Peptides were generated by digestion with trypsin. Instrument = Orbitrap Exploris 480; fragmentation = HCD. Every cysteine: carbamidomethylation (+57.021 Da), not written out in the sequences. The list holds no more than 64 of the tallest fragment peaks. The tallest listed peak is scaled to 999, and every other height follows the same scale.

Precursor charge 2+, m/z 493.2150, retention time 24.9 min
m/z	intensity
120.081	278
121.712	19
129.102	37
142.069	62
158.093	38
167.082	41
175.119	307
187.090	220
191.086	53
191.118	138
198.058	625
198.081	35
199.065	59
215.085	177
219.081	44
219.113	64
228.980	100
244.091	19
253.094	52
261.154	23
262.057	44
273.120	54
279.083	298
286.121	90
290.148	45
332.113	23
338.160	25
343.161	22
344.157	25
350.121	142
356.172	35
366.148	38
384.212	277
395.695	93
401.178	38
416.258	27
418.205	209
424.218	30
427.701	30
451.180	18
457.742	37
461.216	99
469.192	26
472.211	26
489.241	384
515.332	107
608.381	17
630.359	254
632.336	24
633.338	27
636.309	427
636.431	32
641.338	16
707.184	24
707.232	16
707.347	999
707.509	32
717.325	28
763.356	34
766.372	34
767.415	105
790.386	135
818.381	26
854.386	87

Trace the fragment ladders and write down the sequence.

For precursor m/z 493.2150 and charge 2+: neutral mass 984.415 Da.

Start at 19.018 (water plus a proton) and follow the y series from the C-terminus:
y1 175.119: +156.101 = R
y2 290.148: +115.029 = D
y? 418.205: +128.057 = a gap, perhaps Q, or A + G
y? 489.241: +71.036 = A
y? 636.309: +147.068 = F
y? 707.347: +71.038 = A
y? 854.386: +147.039 = M(+15.99)
MH+ exceeds the last y ion by 131.04, corresponding to M

From the N-terminus, the b series, with one proton (1.007) as its origin:
b2 279.083: +278.076 = a gap, perhaps D + Y, or M + M(+15.99)
b3 350.121: +71.038 = A

So far the sequence reads MM(+15.99)AFA<128.057>DR, with masses in place of the unread parts.

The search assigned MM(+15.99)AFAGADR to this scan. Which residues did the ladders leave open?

- GA: calculated 128.059, observed 128.057
Calculated mass 984.416 Da; observed 984.415 Da.

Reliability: firm, 98%
Peak assignments: 120.08 [immonium F], 158.09 [y1-NH3], 175.12 [y1], 191.09 [int M(+15.99)A-CO], 191.12 [int AF-CO], 215.09 [b2-CH4SO], 219.08 [int M(+15.99)A], 219.11 [int AF], 244.09 [int GAD], 273.12 [y2-NH3], 279.08 [b2], 286.12 [b3-CH4SO], 290.15 [y2], 332.11 [b3-H2O], 344.16 [y3-NH3], 350.12 [b3], 366.15 [int M(+15.99)AF], 401.18 [y4-NH3], 418.21 [y4], 461.22 [prec-CH4SO^2], 472.21 [y5-NH3], 489.24 [y5], 636.31 [y6], 707.35 [y7], 790.39 [y8-CH4SO], 854.39 [y8]